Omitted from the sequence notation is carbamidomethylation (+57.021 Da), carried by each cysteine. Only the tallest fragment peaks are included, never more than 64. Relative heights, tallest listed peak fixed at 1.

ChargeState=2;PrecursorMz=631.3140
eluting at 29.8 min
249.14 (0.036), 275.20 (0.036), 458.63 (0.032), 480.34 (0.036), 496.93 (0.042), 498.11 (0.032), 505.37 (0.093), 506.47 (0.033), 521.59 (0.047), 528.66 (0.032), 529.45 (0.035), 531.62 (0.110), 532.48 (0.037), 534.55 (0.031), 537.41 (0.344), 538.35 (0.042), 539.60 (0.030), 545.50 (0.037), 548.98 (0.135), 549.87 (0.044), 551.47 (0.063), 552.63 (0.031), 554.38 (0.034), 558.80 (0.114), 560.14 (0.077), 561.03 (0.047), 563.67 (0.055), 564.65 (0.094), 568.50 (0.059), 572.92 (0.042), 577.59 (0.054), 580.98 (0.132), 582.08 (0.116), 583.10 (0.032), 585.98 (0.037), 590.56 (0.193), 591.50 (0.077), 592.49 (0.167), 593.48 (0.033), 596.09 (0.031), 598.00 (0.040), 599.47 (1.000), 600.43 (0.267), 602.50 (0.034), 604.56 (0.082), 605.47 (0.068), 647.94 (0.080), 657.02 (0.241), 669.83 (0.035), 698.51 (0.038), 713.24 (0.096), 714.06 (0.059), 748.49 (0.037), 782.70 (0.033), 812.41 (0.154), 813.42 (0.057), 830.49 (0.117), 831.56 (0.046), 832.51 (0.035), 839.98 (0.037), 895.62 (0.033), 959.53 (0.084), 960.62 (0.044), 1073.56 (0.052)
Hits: {"TSNFNM[Oxidation]YLKK": "near certain"}
PTMs: oxidation on M6
Chemical formula: C56H88N14O17S
Precursor error: -3.0 ppm
Explained intensity: 18%
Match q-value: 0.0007
Identified fragments: 551.47 y4, 698.51 y5, 812.41 y6, 959.53 y7, 1073.56 y8, 537.41 y8++, 580.98 y9++, 552.63 y4 13C, 813.42 y6 13C, 960.62 y7 13C

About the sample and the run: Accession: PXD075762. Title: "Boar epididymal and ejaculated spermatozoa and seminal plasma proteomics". Source organism: Sus scrofa domesticus. Conditions of this sample: strain: Pietrain; material: ejaculated spermatozoa; health: mature fertile; fraction: gel band 3; extract: SDS extraction, SDS-PAGE in-gel tryptic digest. The digest was prepared with trypsin. The measurements used LTQ Orbitrap Velos as the mass spectrometer and CID for fragmentation. Fragment tolerance: 0.5 m/z.